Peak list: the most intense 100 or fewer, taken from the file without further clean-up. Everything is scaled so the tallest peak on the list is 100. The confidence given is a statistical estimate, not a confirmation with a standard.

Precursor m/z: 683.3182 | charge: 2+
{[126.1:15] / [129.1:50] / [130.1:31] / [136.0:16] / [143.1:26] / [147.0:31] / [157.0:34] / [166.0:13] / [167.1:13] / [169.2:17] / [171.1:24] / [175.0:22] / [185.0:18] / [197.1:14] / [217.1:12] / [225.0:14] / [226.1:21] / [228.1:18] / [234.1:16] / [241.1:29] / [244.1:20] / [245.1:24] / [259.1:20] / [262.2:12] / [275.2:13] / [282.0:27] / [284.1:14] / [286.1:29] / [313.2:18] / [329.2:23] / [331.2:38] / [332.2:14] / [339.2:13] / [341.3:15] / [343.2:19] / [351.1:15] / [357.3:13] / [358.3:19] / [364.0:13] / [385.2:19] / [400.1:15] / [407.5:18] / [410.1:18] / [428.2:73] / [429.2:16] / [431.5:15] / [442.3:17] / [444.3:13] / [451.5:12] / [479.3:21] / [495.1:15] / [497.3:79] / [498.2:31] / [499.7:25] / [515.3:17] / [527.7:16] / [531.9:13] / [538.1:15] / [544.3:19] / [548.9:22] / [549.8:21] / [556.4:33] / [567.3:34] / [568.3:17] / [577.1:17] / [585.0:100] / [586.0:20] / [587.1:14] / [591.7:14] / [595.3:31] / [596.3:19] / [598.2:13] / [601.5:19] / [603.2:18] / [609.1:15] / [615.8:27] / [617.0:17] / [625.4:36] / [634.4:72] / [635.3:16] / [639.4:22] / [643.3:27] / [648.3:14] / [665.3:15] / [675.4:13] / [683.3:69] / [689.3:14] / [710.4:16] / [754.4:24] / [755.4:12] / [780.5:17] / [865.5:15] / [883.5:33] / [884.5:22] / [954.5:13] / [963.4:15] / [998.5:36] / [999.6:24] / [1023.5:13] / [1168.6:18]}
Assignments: 147.0: y1; 331.2: y3; 548.9: y9^2; 385.2: b3; 643.3: b5; 129.1: y1-H2O; 625.4: y6-H3PO4; 754.4: y7-H3PO4; 883.5: y8-H3PO4; 998.5: y9-H3PO4; 357.3: a3; 442.3: y4-NH3 or y8-H3PO4^2; 634.4: precursor-H3PO4^2; 755.4: y7-H3PO4+i; 884.5: y8-H3PO4+i; 999.6: y9-H3PO4+i
Top hit: (ac)-VKDEEPS(ph)QALK
Confidence: 90%
Other possibilities: VK(ac)DEEPS(ph)QALK (prob. 5%)
Modifications: acetylation on the N-terminus and phosphorylation on S7
Molecular formula: C55H93N14O24P
Theoretical neutral mass: 1364.6225 Da
Bond coverage: 5 of 10
Precursor neutral mass: 1364.622 Da

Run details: Source organism: Mus musculus. Source instrument: Orbitrap Fusion Lumos. MS2 resolution: low (0.5 m/z tolerance).